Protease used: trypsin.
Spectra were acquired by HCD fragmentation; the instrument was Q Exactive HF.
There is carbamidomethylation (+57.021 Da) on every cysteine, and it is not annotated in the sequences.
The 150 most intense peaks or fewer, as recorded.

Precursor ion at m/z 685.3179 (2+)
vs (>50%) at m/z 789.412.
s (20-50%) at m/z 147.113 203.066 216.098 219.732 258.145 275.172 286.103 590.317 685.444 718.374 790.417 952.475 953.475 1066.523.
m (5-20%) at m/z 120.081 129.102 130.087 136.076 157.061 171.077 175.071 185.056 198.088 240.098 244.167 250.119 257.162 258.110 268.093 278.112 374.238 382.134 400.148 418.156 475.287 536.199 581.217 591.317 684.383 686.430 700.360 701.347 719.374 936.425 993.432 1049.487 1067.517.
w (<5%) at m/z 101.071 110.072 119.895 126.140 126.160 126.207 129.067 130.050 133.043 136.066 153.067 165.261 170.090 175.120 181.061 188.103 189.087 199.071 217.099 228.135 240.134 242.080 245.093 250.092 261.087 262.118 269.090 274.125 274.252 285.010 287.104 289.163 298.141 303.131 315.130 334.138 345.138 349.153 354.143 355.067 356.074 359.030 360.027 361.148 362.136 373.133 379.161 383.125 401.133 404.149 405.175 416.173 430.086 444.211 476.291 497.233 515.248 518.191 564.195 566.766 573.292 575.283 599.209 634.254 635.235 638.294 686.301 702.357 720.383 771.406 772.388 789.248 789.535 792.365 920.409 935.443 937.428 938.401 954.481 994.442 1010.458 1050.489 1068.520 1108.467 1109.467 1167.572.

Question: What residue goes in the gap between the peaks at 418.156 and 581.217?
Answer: The gap amounts to 163.061; the matching residue is tyrosine (Y) at residue mass 163.063.

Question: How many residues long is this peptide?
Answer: A total of 12 residues.

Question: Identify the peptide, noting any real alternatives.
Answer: DSTNYAQDTVQK, 99%

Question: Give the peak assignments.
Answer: 147.113 -> y1, 275.172 -> y2, 374.238 -> y3, 475.287 -> y4, 590.317 -> y5, 718.374 -> y6, 789.412 -> y7, 952.475 -> y8, 1066.523 -> y9, 1167.572 -> y10, 203.066 -> b2, 418.156 -> b4, 581.217 -> b5, 129.102 -> y1-H2O, 130.087 -> y1-NH3, 257.162 -> y2-H2O, 258.145 -> y2-NH3, 573.292 -> y5-NH3, 700.360 -> y6-H2O, 701.347 -> y6-NH3, 771.406 -> y7-H2O, 772.388 -> y7-NH3, 935.443 -> y8-NH3, 1049.487 -> y9-NH3, 575.283 -> y10-H2O^2, 185.056 -> b2-H2O, 286.103 -> b3-H2O, 400.148 -> b4-H2O, 401.133 -> b4-NH3, 564.195 -> b5-NH3, 634.254 -> b6-H2O, 635.235 -> b6-NH3, 175.071 -> a2, 171.077 -> int(ST-H2O), 188.103 -> int(TN-CO), 189.087 -> int(ST), 198.088 -> int(TN-H2O), 216.098 -> int(TN), 228.135 -> int(VQ), 250.119 -> int(NY-CO), 278.112 -> int(NY), 303.131 -> int(STN), 315.130 -> int(AQD), 345.138 -> int(QDT), 349.153 -> int(NYA), 379.161 -> int(TNY), 444.211 -> int(QDTV), 101.071 -> Imm-Q, 136.076 -> Imm-Y, 217.099 -> int(TN) 13C, 287.104 -> b3-H2O 13C, 476.291 -> y4 13C, 591.317 -> y5 13C, 702.357 -> y6-NH3 13C, 719.374 -> y6 13C, 720.383 -> y6 13C2, 790.417 -> y7 13C, 953.475 -> y8 13C, 954.481 -> y8 13C2, 1050.489 -> y9-NH3 13C, 1067.517 -> y9 13C, 1068.520 -> y9 13C2